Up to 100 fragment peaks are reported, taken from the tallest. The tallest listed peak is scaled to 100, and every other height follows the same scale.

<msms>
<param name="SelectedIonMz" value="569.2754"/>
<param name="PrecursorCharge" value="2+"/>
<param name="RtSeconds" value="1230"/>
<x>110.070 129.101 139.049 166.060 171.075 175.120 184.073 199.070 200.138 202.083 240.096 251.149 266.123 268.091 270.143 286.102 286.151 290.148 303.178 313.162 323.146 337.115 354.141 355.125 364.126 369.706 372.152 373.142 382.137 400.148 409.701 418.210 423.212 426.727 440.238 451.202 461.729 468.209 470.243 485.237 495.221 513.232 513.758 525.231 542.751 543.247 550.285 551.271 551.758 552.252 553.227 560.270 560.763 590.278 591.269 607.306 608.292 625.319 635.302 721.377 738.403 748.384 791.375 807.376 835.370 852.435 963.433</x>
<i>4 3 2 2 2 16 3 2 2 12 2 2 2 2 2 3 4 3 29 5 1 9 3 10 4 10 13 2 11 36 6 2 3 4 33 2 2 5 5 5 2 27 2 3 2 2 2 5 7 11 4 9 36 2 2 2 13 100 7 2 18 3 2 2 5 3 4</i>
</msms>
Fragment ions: 175.120 -> y1 +R | 303.178 -> y2 +Q | 440.238 -> y3 +H | 625.319 -> y5 +GQ | 313.162 -> y5^2 | 738.403 -> y6 +L | 369.706 -> y6^2 | 426.727 -> y7^2 +N | 470.243 -> y8^2 +S | 513.758 -> y9^2 +S | 199.070 -> b2 +(pyro)-QS | 286.102 -> b3 +S | 400.148 -> b4 +N | 513.232 -> b5 +L | 835.370 -> b8 +GQH | 963.433 -> b9 +Q | 286.151 -> y2-NH3 | 423.212 -> y3-NH3 | 550.285 -> y4-H2O | 551.271 -> y4-NH3 | 608.292 -> y5-NH3 | 721.377 -> y6-NH3 | 418.210 -> y7-NH3^2 | 461.729 -> y8-NH3^2 | 268.091 -> b3-H2O | 382.137 -> b4-H2O | 495.221 -> b5-H2O | 553.227 -> b6-NH3 | 171.075 -> a2 | 372.152 -> a4 | 485.237 -> a5 | 807.376 -> a8 | 560.270 -> precursor-H2O^2 | 560.763 -> precursor-NH3^2 | 184.073 -> int. SN-H2O | 202.083 -> int. SN | 266.123 -> int. QH | 323.146 -> int. GQH | 110.070 -> Imm-H
Candidate: (pyro)-QSSNLGQHQR
Chance of being right: 99%
Monoisotopic mass: 1136.5323 Da | Cleavages seen: 8 of 9 | Order taken from the database: G6-Q7

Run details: Biological source: Homo sapiens. Enzyme used for proteolysis: trypsin. Precursor fragmentation: HCD.